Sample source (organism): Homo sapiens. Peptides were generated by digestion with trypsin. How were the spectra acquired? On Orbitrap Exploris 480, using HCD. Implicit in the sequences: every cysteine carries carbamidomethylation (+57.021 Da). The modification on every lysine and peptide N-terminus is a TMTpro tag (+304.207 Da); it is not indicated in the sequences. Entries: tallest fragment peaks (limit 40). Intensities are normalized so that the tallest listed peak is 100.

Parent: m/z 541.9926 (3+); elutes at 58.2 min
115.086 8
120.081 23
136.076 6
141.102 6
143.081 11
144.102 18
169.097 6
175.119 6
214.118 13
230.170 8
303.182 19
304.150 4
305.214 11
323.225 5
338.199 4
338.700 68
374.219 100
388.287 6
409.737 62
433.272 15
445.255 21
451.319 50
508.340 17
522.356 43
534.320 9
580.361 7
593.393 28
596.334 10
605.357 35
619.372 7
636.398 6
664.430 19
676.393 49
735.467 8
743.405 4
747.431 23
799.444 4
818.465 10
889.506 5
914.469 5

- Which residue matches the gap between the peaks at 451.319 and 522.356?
  With a residue mass of 71.037, alanine (A) matches the gap of 71.037.

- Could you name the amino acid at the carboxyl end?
  Lysine, i.e. K.

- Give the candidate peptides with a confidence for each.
  GTAAAAAAAAAAK, probability 0.98

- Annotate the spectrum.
  int(AAA): 214.12
intact tag: 305.21
y1: 451.32
y2: 522.36
b3: 534.32
y3: 593.39
b4: 605.36
y4: 664.43
b5: 676.39
y5: 735.47
b6: 747.43
b7: 818.47
b8: 889.51